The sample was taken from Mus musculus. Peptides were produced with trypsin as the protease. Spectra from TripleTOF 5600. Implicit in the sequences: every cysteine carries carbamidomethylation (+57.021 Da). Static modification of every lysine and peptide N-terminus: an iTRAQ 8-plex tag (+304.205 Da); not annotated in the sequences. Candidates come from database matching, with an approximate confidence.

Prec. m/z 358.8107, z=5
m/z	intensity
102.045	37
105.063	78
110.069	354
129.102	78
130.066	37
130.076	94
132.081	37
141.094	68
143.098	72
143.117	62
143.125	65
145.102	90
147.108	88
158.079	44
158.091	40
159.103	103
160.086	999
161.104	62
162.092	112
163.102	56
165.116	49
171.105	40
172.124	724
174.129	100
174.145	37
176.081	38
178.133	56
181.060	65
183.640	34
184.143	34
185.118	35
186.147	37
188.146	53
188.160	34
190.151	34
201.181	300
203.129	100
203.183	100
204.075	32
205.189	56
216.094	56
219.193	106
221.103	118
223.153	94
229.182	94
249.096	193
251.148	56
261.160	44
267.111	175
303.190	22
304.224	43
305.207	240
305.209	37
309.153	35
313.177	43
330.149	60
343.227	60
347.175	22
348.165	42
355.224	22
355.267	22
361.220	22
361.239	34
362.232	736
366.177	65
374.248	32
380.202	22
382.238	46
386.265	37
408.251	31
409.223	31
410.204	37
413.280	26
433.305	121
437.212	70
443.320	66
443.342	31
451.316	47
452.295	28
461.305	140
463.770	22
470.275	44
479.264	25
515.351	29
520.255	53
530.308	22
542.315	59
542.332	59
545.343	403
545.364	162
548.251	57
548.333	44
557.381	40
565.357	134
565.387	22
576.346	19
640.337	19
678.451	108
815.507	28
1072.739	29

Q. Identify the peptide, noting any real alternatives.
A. GVSQAVEHINK
Match confidence: very high, 99%
Not ruled out: none in contention

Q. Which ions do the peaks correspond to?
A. 110.07 [H immonium]; 305.21 [whole tag]; 362.23 [b1]; 408.25 [y4++]; 433.31 [a2]; 451.32 [y1]; 461.31 [b2]; 463.77 [y5-H2O++]; 548.33 [b3]; 565.36 [y2]; 678.45 [y3]; 815.51 [y4]

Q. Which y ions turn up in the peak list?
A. y1, y2, y3 and y4.

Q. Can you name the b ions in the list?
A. b1, b2 and b3.

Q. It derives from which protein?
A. Alpha-enolase (Eno1, P17182), residues 61 to 71; number of other genes with the same peptide: 1.

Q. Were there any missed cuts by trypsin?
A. It has none.